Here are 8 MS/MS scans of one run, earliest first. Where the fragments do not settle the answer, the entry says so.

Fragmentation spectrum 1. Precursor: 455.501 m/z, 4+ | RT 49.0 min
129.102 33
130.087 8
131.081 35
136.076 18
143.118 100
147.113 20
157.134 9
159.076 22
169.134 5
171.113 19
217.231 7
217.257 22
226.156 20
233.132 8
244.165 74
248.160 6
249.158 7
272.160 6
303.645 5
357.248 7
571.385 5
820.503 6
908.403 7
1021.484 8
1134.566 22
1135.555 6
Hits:
  GISALYEQHHNVILPK (confidence 90%)
PTMs: none | Elemental formula: C83H131N23O23 | Calculated monoisotopic mass: 1817.9788 Da | Bond coverage: 5 of 15 | Protein match: ATP-dependent Clp protease ATP-binding subunit (IGS65_003420, A0AAX1K4C1)
Fragment ions: {"147.113": "y1", "244.165": "y2", "357.248": "y3", "820.503": "y7", "171.113": "b2", "129.102": "y1-H2O", "130.087": "y1-NH3", "226.156": "y2-H2O", "143.118": "a2", "131.081": "int. SA-CO", "159.076": "int. SA", "272.160": "int. ISA", "136.076": "imm Y"}

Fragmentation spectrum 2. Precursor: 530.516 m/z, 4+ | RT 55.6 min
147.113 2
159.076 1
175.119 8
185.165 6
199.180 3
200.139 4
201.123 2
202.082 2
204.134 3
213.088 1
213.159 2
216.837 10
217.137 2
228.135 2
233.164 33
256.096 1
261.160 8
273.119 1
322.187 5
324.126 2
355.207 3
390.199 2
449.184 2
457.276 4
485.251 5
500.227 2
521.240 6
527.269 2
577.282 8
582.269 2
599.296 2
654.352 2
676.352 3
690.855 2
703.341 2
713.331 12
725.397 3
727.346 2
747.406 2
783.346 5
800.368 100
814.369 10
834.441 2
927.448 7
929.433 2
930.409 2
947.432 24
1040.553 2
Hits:
  KMM(+15.99)GLVSQGMILSAEHADGK (confidence 45%)
  KM(+15.99)MGLVSQGMILSAEHADGK (confidence 40%)
The peaks do not settle the modification site.
Protein match: Methionine--tRNA ligase (metG, A0AAX1K2M5)
Fragment ions, taking the likeliest candidate: {"147.113": "y1", "204.134": "y2", "390.199": "y4", "727.346": "y7", "814.369": "y8", "927.448": "y9", "1040.553": "y10", "577.282": "b5", "676.352": "b6"}
Probable co-eluting peptide: LFSNNYFR (2+), giving y1 175.119, b2 261.160, y2 322.187, y3 485.251, y4 599.296, y6 800.368, y7 947.432

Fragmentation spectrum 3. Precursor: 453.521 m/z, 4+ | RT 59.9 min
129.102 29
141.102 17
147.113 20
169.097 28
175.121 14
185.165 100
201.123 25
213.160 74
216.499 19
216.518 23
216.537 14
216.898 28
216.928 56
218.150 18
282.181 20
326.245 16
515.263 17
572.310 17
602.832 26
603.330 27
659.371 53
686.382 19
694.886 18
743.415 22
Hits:
  LVIPALTEETRKELAK (confidence 90%)
PTMs: none | Elemental formula: C81H143N21O25 | Calculated monoisotopic mass: 1810.0564 Da | Bond coverage: 7 of 15 | Protein match: Ribosome-recycling factor (frr, Q8DSY2)
Fragment ions: {"147.113": "y1", "218.150": "y2", "602.832": "y10^2", "659.371": "y11^2", "694.886": "y12^2", "743.415": "y13^2", "213.160": "b2", "326.245": "b3", "129.102": "y1-H2O", "201.123": "y2-NH3", "686.382": "y12-NH3^2", "185.165": "a2", "141.102": "int. PA-CO", "169.097": "int. PA", "282.181": "int. IPA", "603.330": "y10^2+i"}

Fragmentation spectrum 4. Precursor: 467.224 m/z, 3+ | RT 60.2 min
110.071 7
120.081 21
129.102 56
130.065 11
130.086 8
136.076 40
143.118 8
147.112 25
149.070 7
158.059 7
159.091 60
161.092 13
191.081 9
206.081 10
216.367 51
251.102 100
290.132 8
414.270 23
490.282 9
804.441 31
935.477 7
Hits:
  DYWMDAKETLK (confidence 90%)
PTMs: none | Elemental formula: C63H94N14O20S | Calculated monoisotopic mass: 1398.6490 Da | Bond coverage: 4 of 10 | Protein match: ATP-dependent Clp protease proteolytic subunit (clpP, Q8DST7)
Fragment ions: {"147.112": "y1", "490.282": "y4", "804.441": "y7", "935.477": "y8", "129.102": "y1-H2O", "130.086": "y1-NH3", "251.102": "a2", "136.076": "imm Y", "159.091": "imm W"}

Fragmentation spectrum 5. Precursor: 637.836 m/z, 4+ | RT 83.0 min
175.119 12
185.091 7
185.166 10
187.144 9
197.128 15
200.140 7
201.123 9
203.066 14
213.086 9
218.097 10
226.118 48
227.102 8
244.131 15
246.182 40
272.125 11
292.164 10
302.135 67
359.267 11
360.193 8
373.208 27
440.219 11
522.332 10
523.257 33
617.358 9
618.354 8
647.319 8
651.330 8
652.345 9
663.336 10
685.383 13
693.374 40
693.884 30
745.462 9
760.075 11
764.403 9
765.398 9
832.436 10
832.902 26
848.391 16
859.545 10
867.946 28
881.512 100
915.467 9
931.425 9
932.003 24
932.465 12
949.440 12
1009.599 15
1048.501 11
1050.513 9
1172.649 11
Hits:
  DGVSDVIKASDSTTYKPVYYIVK (confidence 99%)
PTMs: none | Elemental formula: C116H182N26O38 | Calculated monoisotopic mass: 2547.3108 Da | Bond coverage: 11 of 22 | Protein match: Foldase protein PrsA (prsA, Q8CVC6)
Fragment ions: {"246.182": "y2", "359.267": "y3", "522.332": "y4", "685.383": "y5", "881.512": "y7", "1009.599": "y8", "1172.649": "y9", "832.436": "y14^2", "867.946": "y15^2", "932.003": "y16^2", "272.125": "b3", "932.465": "b18^2", "244.131": "a3", "302.135": "int. VSD", "360.193": "int. PVY", "440.219": "int. YYI", "523.257": "int. PVYY"}
Probable co-eluting peptide: RYANLDDTVIPDAENLKVTLER (4+), giving y1 175.119, y5 617.358, y6 745.462, b7 848.391, b8 949.440, b9 1048.501

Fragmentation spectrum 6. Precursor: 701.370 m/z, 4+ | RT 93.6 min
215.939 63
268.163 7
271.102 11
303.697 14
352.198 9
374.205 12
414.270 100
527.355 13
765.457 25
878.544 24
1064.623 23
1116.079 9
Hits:
  VASGSGIGSAAQHSQSLEAWLTHIPGIK (confidence 60%)
Fragment ions: {"414.270": "y4", "527.355": "y5", "765.457": "y7", "878.544": "y8", "1064.623": "y9", "1116.079": "y21^2", "268.163": "int. IPG", "352.198": "int. LTH"}

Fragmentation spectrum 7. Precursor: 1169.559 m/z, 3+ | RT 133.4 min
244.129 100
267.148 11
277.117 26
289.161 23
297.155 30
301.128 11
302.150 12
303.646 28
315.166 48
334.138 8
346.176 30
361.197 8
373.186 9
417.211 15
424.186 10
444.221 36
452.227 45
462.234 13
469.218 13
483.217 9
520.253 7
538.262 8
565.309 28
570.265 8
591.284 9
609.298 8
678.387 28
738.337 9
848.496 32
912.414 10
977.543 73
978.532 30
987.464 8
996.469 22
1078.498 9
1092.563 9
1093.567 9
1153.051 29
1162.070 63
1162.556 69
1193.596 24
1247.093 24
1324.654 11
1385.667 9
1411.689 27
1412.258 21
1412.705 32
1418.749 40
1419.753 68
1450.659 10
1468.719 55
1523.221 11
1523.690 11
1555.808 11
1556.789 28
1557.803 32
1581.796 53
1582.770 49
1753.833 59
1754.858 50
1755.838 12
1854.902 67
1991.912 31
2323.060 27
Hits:
  TAAAFFEFEGLPAYHTGDLGSMTDEGLLLYGGR (confidence 99%)
PTMs: none | Elemental formula: C159H232N38O50S | Calculated monoisotopic mass: 3505.6500 Da | Bond coverage: 22 of 32 | Protein match: D-alanine--D-alanyl carrier protein ligase (dltA, Q53526)
Fragment ions: {"289.161": "y3", "452.227": "y4", "565.309": "y5", "678.387": "y6", "848.496": "y8", "977.543": "y9", "1092.563": "y10", "1193.596": "y11", "1324.654": "y12", "1411.689": "y13", "1468.719": "y14", "1581.796": "y15", "1854.902": "y18", "1991.912": "y19", "996.469": "y19^2", "2323.060": "y22", "1162.070": "y22^2", "1247.093": "y24^2", "1523.221": "y28^2", "244.129": "b3", "315.166": "b4", "462.234": "b5", "609.298": "b6", "738.337": "b7", "1753.833": "b16", "987.464": "y19-H2O^2", "1153.051": "y22-H2O^2", "297.155": "b4-H2O", "444.221": "b5-H2O", "591.284": "b6-H2O", "277.117": "int. FE", "301.128": "int. YH", "334.138": "int. FEG", "424.186": "int. FFE", "469.218": "int. PAYH", "570.265": "int. PAYHT", "1093.567": "y10+i"}

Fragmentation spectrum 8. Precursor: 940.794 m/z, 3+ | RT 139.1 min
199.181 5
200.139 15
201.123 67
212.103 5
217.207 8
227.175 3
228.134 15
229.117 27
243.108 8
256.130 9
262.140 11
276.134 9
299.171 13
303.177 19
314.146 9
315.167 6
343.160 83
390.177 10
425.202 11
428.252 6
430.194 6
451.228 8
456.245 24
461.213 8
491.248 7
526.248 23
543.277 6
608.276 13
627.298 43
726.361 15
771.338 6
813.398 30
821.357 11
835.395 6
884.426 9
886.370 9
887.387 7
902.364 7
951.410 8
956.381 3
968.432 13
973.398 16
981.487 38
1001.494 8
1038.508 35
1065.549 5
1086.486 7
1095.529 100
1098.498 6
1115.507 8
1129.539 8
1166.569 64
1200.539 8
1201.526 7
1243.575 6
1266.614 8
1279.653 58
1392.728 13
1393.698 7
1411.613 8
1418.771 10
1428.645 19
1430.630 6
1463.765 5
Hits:
  DINLSDYFFQNAIIAGGPASVTTYDK (confidence 99%)
PTMs: none | Elemental formula: C128H190N30O42 | Calculated monoisotopic mass: 2819.3654 Da | Bond coverage: 22 of 25 | Protein match: Zinc-dependent alcohol dehydrogenase family protein (IGS65_009140, A0AAX1K303)
Fragment ions: {"262.140": "y2", "425.202": "y3", "526.248": "y4", "627.298": "y5", "726.361": "y6", "813.398": "y7", "884.426": "y8", "981.487": "y9", "491.248": "y9^2", "1038.508": "y10", "1095.529": "y11", "1166.569": "y12", "1279.653": "y13", "1392.728": "y14", "1463.765": "y15", "229.117": "b2", "343.160": "b3", "456.245": "b4", "543.277": "b5", "821.357": "b7", "968.432": "b8", "1115.507": "b9", "1243.575": "b10", "1428.645": "b12", "951.410": "b8-NH3", "1411.613": "b12-NH3", "201.123": "a2", "315.167": "a3", "428.252": "a4", "199.181": "int. II-CO", "200.139": "int. IN-CO", "212.103": "int. GGP", "227.175": "int. II", "228.134": "int. IN", "243.108": "int. QN", "256.130": "int. PAS", "276.134": "int. FQ", "299.171": "int. NAI", "314.146": "int. QNA", "390.177": "int. FQN", "430.194": "int. NLSD", "461.213": "int. FQNA"}

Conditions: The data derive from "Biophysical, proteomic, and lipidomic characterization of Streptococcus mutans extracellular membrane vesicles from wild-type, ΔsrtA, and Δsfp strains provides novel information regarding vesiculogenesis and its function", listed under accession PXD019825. The sample derives from Streptococcus mutans serotype C. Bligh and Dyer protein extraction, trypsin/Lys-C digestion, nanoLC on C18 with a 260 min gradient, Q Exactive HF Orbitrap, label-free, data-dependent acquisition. Recorded for this sample: material: cytoplasmic membrane; medium: Terleckyj defined medium; genotype: sfp deletion. Digested with trypsin. Instrument = Q Exactive HF.